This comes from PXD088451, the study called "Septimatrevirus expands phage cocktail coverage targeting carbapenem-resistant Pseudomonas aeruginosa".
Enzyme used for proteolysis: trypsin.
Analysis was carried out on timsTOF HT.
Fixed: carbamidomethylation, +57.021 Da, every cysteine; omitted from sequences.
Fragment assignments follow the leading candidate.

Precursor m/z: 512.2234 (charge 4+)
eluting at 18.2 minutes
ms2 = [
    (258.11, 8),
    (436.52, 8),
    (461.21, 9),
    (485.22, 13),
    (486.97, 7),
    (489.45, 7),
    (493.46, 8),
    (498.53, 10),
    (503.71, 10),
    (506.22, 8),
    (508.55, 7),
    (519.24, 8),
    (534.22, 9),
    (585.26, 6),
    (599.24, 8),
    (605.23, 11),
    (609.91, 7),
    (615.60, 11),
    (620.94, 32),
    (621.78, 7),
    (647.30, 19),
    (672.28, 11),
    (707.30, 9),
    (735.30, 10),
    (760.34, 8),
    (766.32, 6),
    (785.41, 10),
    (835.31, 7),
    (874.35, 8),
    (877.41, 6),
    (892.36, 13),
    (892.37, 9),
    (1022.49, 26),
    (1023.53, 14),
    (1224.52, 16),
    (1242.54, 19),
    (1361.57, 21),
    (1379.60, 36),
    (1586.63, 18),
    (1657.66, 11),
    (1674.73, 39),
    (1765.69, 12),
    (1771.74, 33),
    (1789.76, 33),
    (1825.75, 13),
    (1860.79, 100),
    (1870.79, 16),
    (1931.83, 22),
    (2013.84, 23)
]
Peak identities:
- y14+++, 506.22
- y5, 519.24
- y10-NH3++, 534.22
- y18+++, 620.94
- y6, 647.30
- y12-H2O, 1224.52
- y12, 1242.54
- y13, 1379.60
- y16, 1674.73
- y17-H2O, 1771.74
- y17, 1789.76
- y18, 1860.79
- y19, 1931.83
Best candidate: NAADASHHASDANHQAEDGK (0.99)
PTMs: none | Monoisotopic mass: 2044.8583 Da | Mass error: +3.0 ppm | Explained intensity: 49% | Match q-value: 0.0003 | Observed mass: 2044.864 Da